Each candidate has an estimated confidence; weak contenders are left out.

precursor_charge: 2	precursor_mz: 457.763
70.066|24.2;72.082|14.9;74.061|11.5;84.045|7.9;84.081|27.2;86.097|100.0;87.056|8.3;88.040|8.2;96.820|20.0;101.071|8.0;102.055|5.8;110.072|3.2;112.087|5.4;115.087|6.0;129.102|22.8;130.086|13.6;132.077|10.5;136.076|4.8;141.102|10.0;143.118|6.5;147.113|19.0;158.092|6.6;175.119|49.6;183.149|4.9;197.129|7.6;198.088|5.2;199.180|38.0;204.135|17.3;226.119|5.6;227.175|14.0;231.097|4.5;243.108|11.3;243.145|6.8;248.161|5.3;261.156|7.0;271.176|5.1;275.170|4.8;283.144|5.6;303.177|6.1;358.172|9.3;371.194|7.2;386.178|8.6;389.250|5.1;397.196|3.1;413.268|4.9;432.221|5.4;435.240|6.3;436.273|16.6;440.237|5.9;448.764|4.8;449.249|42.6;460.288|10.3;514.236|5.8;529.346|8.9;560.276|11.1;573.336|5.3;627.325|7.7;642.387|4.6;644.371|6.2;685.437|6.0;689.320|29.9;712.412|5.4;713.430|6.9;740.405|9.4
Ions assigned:
| m/z | ion |
|---|---|
| 175.119 | y1 |
| 529.346 | y4 |
| 644.371 | y5 |
| 386.178 | b3 |
| 514.236 | b4 |
| 627.325 | b5 |
| 740.405 | b6 |
| 158.092 | y1-NH3 |
| 271.176 | y2-NH3 |
| 87.056 | a1 |
| 712.412 | a6 |
| 449.249 | precursor-NH3²⁺ |
| 84.045 | immonium Q-NH3 |
| 86.097 | immonium L/I |
| 88.040 | immonium D |
| 101.071 | immonium Q |
| 112.087 | immonium R-NH3 |
ID: NRDQLLR (confidence 0.98)
Formula: C37H67N15O12
Calculated mass: 913.5094 Da
Intensity explained: 38%
Neutral mass: 913.511 Da
Order taken from the database: N1-R2

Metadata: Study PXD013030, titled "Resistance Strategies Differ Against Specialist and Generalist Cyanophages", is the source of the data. Proteolytic enzyme: trypsin. MS/MS on Q Exactive, fragmentation by HCD.